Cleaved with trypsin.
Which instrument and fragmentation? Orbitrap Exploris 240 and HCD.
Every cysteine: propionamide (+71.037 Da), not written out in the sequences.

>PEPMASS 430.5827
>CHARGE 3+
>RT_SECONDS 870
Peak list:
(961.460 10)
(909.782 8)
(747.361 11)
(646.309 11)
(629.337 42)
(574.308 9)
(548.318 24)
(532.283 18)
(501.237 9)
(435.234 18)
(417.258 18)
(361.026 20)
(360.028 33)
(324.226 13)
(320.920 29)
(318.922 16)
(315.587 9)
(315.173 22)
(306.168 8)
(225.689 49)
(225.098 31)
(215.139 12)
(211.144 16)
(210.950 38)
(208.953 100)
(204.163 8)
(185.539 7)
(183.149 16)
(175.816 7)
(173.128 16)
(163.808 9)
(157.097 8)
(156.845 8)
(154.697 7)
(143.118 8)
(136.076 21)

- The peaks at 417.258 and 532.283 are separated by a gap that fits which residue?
  A gap of 115.025 fits aspartate (D), residue mass 115.027.

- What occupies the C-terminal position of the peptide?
  K = lysine.

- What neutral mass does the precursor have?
  (m/z − 1.00728) × 3 = 1288.726 Da.

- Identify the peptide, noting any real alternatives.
  SHPLLIPDNRK, very strong, 99%

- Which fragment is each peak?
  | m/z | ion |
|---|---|
| 629.337 | y5 |
| 225.098 | b2 |
| 548.318 | b5 |
| 315.173 | y5^2+ |
| 532.283 | y4 |
| 435.234 | b4 |
| 417.258 | y3 |
| 324.226 | int. PLL |
| 306.168 | y5-H2O^2+ |

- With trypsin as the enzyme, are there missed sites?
  Number missed: 1, directly after R10.

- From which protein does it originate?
  EH domain-containing protein 3 (Ehd3, Q9QXY6), residues 259 to 269 (shared; other genes: 1).

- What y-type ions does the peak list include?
  y3, y4 and y5.

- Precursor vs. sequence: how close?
  The calculated value is m/z 430.5823, and the resulting error is +0.9 ppm.